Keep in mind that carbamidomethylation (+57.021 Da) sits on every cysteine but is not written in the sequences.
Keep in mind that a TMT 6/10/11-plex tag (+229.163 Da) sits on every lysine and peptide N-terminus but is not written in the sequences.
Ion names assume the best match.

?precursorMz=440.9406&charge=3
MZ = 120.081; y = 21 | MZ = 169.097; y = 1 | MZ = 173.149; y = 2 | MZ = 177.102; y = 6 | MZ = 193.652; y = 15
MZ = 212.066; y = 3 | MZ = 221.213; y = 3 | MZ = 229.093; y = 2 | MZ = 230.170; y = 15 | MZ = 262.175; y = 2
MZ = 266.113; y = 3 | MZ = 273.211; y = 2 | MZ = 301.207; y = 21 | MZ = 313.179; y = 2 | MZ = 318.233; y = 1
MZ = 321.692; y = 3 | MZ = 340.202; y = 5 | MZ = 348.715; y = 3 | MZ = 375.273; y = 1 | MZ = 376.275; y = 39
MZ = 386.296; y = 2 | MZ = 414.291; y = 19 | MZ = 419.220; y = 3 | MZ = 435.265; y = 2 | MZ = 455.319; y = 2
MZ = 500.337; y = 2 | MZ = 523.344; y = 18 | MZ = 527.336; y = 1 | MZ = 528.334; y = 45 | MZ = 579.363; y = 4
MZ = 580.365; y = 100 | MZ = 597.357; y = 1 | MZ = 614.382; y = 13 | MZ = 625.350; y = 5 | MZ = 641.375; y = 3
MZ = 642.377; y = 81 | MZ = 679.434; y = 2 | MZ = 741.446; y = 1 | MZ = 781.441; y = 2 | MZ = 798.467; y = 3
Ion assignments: y1 = 376.275, y2 = 523.344, y2++ = 262.175, y3 = 580.365, y4 = 679.434, b1 = 301.207, b2 = 414.291, b3 = 528.334, b4 = 642.377, b5 = 741.446, b6 = 798.467, b4-NH3 = 625.350, b6-NH3 = 781.441, a1 = 273.211, a2 = 386.296, a3 = 500.337, a4 = 614.382, p-NH3+++ = 435.265, internal NN = 229.093, imm(F) = 120.081, intact tag = 230.170
Call: AINNVGFK [0.99]
PTMs: only the fixed ones
Molecular formula: C55[13C]8H103N13[15N]2O15
Calculated monoisotopic mass: 1319.7967 Da
Mass error: +2.5 ppm
Explained intensity: 87%
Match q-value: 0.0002
Protein match: Small ribosomal subunit protein uS11 (rpsK, A0A6P1ZCP9)
Neutral mass: 1319.800 Da
Residues whose order the peaks leave open: none

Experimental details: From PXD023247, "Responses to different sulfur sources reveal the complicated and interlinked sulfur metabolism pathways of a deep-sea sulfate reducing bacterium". The sample was prepared from Oceanidesulfovibrio marinus. Recorded for this sample: run type: fraction series; strain: CS1; material: cells. The proteins underwent trypsin digestion. Fragmentation by HCD; spectra measured on Q Exactive Plus.